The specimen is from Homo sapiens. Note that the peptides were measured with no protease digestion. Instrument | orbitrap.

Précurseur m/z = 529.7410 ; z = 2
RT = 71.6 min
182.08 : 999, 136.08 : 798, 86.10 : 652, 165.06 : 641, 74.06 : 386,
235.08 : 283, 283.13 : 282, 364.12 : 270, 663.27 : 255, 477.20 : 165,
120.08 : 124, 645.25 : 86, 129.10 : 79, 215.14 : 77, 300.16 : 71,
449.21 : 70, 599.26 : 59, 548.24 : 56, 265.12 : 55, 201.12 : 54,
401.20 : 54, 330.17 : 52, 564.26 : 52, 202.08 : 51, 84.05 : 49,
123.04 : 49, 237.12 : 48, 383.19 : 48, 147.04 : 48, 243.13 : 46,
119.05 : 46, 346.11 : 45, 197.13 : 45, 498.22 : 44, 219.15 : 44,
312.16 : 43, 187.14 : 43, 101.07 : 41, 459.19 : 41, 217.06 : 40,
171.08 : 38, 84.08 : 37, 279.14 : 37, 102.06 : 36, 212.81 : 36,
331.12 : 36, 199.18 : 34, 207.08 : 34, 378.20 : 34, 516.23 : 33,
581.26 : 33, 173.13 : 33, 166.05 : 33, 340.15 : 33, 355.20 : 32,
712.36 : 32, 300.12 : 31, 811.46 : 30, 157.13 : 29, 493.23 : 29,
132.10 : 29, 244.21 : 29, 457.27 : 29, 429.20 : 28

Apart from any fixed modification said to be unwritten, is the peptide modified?
Yes, specifically oxidation on M1.

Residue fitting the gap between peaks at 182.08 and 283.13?
The gap is 101.05, which matches threonine (T), residue mass 101.05.

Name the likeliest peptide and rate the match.
M(+15.99)SEIADLTY
Confidence: almost certain, 99%
Other contenders: none close

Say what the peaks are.
y1 = 182.08, imm. Y = 136.08, imm. L/I = 86.10, imm. T = 74.06, b2 = 235.08, y2 = 283.13, b3 = 364.12, b6 = 663.27, b4 = 477.20, b6-H2O = 645.25, int LT = 215.14, int IAD = 300.16, a4 = 449.21, b6-CH4SO = 599.26, b5 = 548.24, y2-H2O = 265.12, int SEIA = 401.20, int SEI = 330.17, y5-H2O = 564.26, imm. E-H2O = 84.05, int EI = 243.13, b3-H2O = 346.11, int LT-H2O = 197.13, int SEI-H2O = 312.16, int LT-CO = 187.14, b4-H2O = 459.19, b2-H2O = 217.06, b2-CH4SO = 171.08, imm. E = 102.06, a2 = 207.08, y3-H2O = 378.20, b3-CH4SO = 300.12, y4-H2O = 493.23, int EIAD = 429.20

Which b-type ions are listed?
b2, b3, b4, b5 and b6.

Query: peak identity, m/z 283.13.
That peak, m/z 283.13, is y2: the last 2 residues (TY), charge 1+.